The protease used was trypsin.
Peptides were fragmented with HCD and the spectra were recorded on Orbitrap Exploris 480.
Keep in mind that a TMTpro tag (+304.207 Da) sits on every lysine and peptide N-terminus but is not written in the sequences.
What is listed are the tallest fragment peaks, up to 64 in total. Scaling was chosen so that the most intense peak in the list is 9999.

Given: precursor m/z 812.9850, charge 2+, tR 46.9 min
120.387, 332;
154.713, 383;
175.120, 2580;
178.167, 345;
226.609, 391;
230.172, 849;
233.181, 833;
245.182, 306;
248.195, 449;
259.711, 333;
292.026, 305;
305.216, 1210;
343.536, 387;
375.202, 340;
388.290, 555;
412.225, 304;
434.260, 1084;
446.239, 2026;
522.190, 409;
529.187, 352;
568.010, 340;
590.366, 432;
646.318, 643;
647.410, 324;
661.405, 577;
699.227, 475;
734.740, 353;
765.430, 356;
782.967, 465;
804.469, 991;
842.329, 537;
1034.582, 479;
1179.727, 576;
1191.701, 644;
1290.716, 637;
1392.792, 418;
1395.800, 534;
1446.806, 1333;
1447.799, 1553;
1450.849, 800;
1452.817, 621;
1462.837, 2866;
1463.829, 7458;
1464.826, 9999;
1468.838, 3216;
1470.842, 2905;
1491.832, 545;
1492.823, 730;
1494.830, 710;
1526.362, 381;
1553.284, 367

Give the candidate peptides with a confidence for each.
EKLAEAAER
Certainty: 0.98

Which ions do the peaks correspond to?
{"y1": 175.120, "cleaved tag": 305.216, "y3": 375.202, "b1": 434.260, "y4": 446.239, "b5 2+": 590.366, "y6": 646.318, "b7 2+": 661.405, "p-NH3 2+": 804.469, "b5": 1179.727, "y8": 1191.701, "b8": 1450.849}

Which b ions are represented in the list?
b1, b5, b7 and b8.